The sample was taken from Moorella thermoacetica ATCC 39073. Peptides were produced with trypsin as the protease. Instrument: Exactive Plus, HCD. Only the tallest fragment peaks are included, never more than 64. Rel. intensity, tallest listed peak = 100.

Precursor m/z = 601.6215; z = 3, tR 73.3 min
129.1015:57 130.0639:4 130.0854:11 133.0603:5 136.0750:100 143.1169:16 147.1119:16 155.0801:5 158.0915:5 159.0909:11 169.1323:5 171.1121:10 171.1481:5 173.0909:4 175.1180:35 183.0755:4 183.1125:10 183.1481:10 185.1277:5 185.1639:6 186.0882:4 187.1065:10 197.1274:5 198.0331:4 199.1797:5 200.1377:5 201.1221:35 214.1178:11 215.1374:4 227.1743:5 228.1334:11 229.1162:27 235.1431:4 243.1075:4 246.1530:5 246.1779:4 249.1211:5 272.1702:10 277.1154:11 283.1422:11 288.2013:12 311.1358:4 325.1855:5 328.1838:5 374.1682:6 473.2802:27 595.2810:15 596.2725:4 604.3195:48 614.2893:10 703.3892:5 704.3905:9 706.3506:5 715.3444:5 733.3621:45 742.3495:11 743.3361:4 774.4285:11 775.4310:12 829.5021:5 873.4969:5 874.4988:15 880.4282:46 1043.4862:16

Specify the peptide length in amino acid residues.
The peptide has 15 residues.

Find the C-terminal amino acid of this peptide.
Arginine, i.e. R.

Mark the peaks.
- y1, 175.1180
- y2, 288.2013
- y4, 473.2802
- y5, 604.3195
- y6, 733.3621
- y7, 880.4282
- y8, 1043.4862
- y1-NH3, 158.0915
- y6-H2O, 715.3444
- b2-H2O, 183.0755
- b6-H2O, 595.2810
- b7-H2O, 742.3495
- b7-NH3, 743.3361
- a2, 173.0909
- int. GL-CO, 143.1169
- int. GL, 171.1121
- int. AN, 186.0882
- int. LN-CO, 200.1377
- int. LN, 228.1334
- int. NQ, 243.1075
- int. FE-CO, 249.1211
- int. FE, 277.1154
- int. FY-CO, 283.1422
- int. FY, 311.1358
- immonium Y, 136.0750

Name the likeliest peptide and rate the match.
EAGLNQFYFEMANIR, confident

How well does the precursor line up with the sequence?
Calculation gives m/z 601.6225, hence an error of -1.7 ppm.

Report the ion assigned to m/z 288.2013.
m/z 288.2013 is identified as y2, representing the last 2 residues (IR), charge 1+.

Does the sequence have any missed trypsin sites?
None present.

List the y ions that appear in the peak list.
y1, y2, y4, y5, y6, y7 and y8.